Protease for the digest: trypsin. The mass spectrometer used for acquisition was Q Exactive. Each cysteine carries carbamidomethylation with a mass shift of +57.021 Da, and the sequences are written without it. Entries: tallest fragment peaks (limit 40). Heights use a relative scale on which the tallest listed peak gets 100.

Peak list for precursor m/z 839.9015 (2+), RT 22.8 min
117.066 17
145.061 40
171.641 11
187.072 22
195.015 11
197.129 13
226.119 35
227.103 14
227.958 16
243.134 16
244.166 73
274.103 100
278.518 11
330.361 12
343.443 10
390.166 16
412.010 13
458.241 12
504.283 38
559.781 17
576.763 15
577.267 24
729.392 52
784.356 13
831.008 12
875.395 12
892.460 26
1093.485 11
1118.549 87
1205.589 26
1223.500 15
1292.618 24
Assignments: 244.166: y2+ +PK, 504.283: y4+ +PY, 729.392: y6+ +PQ, 892.460: y7+ +Y, 1118.549: y9+ +PE, 559.781: y9++, 1205.589: y10+ +S, 1292.618: y11+ +S, 145.061: b2+ +SG, 274.103: b3+ +E, 117.066: a2+, 187.072: int GE, 226.119: int PQ, 227.103: int PE, 243.134: int EL, 390.166: int PEY
Proposed sequence: SGELSSPEYPQPYPK (99%)
Mods: none
Theoretical neutral mass: 1677.7886 Da
Share of listed intensity explained: 74%
Bond coverage: 9 of 14